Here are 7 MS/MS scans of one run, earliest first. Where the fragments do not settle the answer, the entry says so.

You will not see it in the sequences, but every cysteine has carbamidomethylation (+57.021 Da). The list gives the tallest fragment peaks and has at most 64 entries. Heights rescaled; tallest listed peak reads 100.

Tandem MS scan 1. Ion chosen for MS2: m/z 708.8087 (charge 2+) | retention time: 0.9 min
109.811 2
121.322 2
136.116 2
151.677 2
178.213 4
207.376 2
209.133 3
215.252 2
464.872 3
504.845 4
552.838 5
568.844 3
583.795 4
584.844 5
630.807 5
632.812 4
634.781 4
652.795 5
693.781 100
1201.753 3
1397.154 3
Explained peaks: none made
Likeliest peptide: no reliable match

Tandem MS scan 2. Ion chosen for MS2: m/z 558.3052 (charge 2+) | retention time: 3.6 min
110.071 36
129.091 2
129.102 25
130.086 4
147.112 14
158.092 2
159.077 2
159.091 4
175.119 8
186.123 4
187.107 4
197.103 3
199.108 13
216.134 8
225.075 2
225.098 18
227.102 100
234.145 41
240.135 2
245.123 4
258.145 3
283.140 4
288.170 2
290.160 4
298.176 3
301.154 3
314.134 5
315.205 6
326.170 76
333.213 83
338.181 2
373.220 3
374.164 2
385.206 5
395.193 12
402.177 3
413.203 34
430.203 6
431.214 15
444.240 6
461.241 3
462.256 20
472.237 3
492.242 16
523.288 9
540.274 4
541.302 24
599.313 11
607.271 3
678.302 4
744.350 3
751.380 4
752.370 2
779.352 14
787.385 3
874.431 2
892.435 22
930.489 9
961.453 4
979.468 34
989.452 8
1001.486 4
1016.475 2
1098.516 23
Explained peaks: none made
Likeliest peptide: unidentified

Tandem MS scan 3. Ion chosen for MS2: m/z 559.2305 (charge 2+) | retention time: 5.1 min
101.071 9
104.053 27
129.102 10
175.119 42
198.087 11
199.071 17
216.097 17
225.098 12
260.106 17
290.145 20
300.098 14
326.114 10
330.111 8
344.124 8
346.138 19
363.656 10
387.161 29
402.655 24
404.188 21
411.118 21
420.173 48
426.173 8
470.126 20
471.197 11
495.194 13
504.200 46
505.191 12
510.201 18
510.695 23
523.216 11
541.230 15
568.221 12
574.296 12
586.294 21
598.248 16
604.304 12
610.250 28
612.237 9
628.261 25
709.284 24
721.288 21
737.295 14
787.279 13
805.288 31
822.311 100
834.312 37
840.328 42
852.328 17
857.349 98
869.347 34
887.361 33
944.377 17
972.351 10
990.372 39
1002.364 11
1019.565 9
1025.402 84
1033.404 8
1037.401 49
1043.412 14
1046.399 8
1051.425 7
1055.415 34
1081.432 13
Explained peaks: none made
Likeliest peptide: none found

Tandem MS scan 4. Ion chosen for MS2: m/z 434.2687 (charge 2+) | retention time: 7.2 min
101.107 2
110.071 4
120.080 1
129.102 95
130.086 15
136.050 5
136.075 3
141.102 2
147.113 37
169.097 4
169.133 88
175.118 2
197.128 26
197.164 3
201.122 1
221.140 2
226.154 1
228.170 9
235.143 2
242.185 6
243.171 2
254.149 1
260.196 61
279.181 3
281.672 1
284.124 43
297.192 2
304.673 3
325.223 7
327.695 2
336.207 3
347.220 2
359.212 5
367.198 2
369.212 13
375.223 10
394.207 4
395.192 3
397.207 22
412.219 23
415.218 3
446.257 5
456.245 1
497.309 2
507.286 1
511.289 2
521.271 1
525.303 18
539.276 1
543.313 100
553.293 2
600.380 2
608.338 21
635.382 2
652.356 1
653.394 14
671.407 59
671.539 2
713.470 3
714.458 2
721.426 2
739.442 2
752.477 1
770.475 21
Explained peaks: none made
Likeliest peptide: no peptide assigned

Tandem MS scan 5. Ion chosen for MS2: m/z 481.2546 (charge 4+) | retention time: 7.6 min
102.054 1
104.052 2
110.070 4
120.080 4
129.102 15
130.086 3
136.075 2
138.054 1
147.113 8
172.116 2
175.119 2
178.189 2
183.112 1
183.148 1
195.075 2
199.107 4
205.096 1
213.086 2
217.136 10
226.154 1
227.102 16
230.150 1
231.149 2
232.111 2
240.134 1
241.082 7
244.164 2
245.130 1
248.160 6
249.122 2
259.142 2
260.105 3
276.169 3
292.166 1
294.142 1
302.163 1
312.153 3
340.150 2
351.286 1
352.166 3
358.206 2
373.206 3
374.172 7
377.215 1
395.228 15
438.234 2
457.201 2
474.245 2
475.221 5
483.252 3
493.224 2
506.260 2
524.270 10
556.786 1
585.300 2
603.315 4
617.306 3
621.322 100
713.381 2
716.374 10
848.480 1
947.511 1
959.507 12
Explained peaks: none made
Likeliest peptide: unidentified

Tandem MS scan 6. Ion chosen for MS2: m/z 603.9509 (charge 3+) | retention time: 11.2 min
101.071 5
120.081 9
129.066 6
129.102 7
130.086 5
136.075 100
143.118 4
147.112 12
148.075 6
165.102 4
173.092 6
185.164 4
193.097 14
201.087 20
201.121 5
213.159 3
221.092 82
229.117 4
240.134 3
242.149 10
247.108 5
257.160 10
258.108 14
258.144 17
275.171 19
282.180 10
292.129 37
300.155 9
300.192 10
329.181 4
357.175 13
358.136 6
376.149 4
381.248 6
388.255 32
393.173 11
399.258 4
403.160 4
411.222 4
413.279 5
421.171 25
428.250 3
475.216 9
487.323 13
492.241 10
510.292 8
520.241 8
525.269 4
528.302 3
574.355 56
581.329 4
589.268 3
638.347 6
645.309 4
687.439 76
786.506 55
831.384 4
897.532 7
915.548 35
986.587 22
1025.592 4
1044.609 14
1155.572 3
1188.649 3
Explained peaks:
- 645.31: y5+
- 831.38: y6+
- 1155.57: y9+
- 101.07: immonium Q
- 120.08: immonium F
- 136.08: immonium Y
Likeliest peptide: FQEYSPNLWGHEFR - 30%

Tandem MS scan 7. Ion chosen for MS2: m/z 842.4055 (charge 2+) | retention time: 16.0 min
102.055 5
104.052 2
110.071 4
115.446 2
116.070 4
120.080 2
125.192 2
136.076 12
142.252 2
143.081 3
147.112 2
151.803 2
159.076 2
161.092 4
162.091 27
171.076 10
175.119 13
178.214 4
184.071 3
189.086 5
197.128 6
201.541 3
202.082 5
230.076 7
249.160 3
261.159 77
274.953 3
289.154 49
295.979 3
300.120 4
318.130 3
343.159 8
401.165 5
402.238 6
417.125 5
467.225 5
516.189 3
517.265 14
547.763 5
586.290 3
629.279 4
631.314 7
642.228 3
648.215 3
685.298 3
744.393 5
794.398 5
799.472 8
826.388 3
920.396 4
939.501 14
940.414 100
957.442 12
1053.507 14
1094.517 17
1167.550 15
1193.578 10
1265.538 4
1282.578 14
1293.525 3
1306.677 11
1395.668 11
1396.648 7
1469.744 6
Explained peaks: none made
Likeliest peptide: no reliable match

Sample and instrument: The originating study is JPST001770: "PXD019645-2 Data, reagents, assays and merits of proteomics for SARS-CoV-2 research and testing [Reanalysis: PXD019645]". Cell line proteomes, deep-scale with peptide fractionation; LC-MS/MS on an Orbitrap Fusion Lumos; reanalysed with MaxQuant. The proteins were cleaved with trypsin. Instrument = Orbitrap Fusion Lumos.